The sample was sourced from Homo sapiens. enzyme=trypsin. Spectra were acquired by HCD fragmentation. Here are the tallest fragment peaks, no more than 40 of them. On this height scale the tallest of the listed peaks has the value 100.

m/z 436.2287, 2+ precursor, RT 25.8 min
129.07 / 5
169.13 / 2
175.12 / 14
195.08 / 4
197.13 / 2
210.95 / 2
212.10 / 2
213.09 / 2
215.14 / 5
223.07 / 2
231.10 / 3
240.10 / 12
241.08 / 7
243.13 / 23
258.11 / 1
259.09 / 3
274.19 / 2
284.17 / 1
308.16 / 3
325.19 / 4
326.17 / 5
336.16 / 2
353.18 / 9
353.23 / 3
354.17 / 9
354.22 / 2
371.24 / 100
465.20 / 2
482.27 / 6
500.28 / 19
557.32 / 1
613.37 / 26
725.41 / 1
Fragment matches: 175.12: y1 +R | 274.19: y2 +V | 371.24: y3 +P | 500.28: y4 +E | 613.37: y5 +L | 259.09: b2 +EQ[Deamidated] | 353.23: y3-H2O | 354.22: y3-NH3 | 482.27: y4-H2O | 241.08: b2-H2O | 354.17: b3-H2O | 231.10: a2 | 169.13: internal PV-CO | 197.13: internal PV | 215.14: internal Q[Deamidated]L-CO | 243.13: internal Q[Deamidated]L | 308.16: internal EPV-H2O | 326.17: internal EPV
Best match: EQ[Deamidated]LEPVR (fair, 80%); alternatively EQLEPVR isolated at M+1 (speculative, 15%)
A deamidated peptide is hard to tell from a heavier isotope of the unmodified one.
From protein: Beta,beta-carotene 15,15'-dioxygenase (BCO1, Q9HAY6) | Taxon: Homo sapiens